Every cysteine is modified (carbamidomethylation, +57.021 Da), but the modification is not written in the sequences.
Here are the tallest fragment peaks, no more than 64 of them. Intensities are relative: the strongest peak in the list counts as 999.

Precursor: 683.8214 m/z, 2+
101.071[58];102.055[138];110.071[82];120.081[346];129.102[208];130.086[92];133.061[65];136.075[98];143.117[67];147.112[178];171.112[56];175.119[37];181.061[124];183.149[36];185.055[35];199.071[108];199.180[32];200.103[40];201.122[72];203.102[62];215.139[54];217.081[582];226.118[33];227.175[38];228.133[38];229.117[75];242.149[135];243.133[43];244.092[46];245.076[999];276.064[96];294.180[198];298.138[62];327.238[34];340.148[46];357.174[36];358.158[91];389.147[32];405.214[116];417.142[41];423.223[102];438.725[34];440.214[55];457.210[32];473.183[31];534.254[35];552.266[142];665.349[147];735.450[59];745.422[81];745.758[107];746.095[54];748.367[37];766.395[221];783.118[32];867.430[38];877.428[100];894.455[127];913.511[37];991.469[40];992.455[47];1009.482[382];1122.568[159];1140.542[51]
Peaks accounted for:
| m/z | ion |
|---|---|
| 101.071 | Q immonium |
| 102.055 | E immonium |
| 120.081 | F immonium |
| 129.102 | y1-H2O |
| 130.086 | y1-NH3 |
| 147.112 | y1 |
| 201.122 | internal-LD-CO |
| 215.139 | internal-TL |
| 217.081 | a2 |
| 229.117 | internal-LD |
| 243.133 | internal-EL |
| 244.092 | internal-DQ |
| 245.076 | b2 |
| 294.180 | y2 |
| 340.148 | b3-H2O |
| 357.174 | internal-LDQ |
| 358.158 | b3 |
| 405.214 | y3-H2O |
| 423.223 | y3 |
| 438.725 | y7-H2O++ |
| 473.183 | b4 |
| 534.254 | y4-H2O |
| 552.266 | y4 |
| 665.349 | y5 |
| 766.395 | y6 |
| 877.428 | y7-NH3 |
| 894.455 | y7 |
| 991.469 | y8-H2O |
| 992.455 | y8-NH3 |
| 1009.482 | y8 |
| 1122.568 | y9 |
Match: DELDQTLEEFK (99%)
Chemical formula: C59H91N13O24 | Theoretical neutral mass: 1365.6300 Da | Error: -1.3 ppm | Explained intensity: 72% | Species: Homo sapiens | Neutral mass: 1365.628 Da | Order not shown by the fragments: D1-E2

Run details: The sample is from Homo sapiens. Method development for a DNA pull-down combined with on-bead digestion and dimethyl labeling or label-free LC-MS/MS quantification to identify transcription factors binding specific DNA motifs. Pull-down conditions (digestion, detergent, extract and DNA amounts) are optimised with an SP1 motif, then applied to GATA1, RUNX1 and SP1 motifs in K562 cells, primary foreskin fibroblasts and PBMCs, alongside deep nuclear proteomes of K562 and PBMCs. Peptide fragmentation: HCD.